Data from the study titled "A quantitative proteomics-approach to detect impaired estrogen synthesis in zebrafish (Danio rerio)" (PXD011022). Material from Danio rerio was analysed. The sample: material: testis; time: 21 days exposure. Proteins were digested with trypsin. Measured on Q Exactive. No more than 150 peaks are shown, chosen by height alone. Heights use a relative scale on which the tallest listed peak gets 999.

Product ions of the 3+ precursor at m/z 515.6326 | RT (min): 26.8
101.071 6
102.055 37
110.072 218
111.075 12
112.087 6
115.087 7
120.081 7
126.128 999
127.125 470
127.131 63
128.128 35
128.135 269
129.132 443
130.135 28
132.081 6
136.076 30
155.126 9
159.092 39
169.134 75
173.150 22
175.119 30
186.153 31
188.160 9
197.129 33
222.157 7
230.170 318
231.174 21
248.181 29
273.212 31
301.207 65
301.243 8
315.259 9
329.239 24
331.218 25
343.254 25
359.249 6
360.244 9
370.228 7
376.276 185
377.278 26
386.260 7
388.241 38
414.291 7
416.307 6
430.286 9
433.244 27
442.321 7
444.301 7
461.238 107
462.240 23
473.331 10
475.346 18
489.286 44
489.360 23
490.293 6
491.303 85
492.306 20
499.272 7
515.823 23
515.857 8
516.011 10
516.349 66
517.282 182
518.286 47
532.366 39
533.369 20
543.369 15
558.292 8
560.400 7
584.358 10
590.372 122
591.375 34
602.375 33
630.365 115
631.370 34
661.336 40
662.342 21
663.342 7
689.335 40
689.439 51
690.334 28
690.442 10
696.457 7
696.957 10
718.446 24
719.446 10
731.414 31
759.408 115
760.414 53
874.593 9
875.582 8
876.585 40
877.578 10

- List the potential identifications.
  [TMT6plex]-ASELEPVVDK[TMT6plex] (prob. 0.99)

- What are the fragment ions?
  102.055	Imm-E
126.128	reporter
127.125	reporter
127.131	reporter
128.128	reporter
128.135	reporter
129.132	reporter
130.135	reporter
169.134	PV-CO internal
197.129	PV internal
230.170	whole tag
231.174	whole tag isotope
273.212	a1
301.207	b1
359.249	y1-NH3
360.244	a2
370.228	b2-H2O
376.276	y1
377.278	y1 isotope
388.241	b2
489.286	a3
490.293	a3 isotope
491.303	y2
492.306	y2 isotope
499.272	b3-H2O
517.282	b3
518.286	b3 isotope
590.372	y3
591.375	y3 isotope
602.375	a4
630.365	b4
631.370	b4 isotope
689.439	y4
690.442	y4 isotope
731.414	a5
759.408	b5
760.414	b5 isotope

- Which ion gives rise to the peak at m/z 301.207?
  The m/z 301.207 peak is b1, meaning the first residue (A), charge 1+.

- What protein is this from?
  Apolipoprotein A-II (apoa2, B3DFP9), residues 92 to 101.

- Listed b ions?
  b1, b2, b3, b4 and b5.